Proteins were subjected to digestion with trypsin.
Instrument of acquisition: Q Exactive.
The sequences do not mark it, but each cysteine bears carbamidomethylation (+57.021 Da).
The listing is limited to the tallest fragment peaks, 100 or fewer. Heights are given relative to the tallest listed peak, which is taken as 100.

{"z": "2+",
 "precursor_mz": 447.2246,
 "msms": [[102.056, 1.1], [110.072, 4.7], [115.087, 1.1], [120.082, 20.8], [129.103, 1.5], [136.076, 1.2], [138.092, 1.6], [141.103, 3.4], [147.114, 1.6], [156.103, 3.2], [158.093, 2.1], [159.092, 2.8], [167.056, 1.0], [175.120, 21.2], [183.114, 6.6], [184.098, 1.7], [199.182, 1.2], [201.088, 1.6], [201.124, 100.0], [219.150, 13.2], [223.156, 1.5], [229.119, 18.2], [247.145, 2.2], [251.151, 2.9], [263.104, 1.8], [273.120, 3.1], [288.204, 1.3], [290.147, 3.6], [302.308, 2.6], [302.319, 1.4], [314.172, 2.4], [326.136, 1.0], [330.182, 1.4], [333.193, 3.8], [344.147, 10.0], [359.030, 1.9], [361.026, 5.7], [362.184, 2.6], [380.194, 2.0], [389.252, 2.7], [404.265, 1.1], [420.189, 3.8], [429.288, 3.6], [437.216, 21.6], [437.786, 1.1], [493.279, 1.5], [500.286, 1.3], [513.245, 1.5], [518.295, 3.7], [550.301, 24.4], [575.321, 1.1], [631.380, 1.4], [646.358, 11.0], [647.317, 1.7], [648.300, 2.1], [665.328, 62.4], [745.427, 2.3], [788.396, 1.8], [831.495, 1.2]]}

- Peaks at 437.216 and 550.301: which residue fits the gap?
  The gap is 113.085, which matches leucine or isoleucine (L/I), residue mass 113.084.

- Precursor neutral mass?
  The expression (m/z − 1.00728) × 2 evaluates to 892.435 Da.

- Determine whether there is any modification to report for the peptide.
  No.

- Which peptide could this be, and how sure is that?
  DLDIFDR (0.99)

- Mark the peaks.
  120.082 imm(F); 158.093 y1-NH3; 175.120 y1; 201.124 a2; 229.119 b2; 263.104 internal FD; 273.120 y2-NH3; 290.147 y2; 326.136 b3-H2O; 344.147 b3; 420.189 y3-NH3; 437.216 y3; 550.301 y4; 647.317 y5-H2O; 648.300 y5-NH3; 665.328 y5

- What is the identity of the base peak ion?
  m/z 201.124 represents a2, namely the first 2 residues (DL), charge 1+, minus CO.

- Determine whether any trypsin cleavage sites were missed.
  No site was missed.

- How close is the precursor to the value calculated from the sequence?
  Calculated m/z 447.2218 implies an error of +6.3 ppm.

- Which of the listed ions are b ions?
  b2 and b3.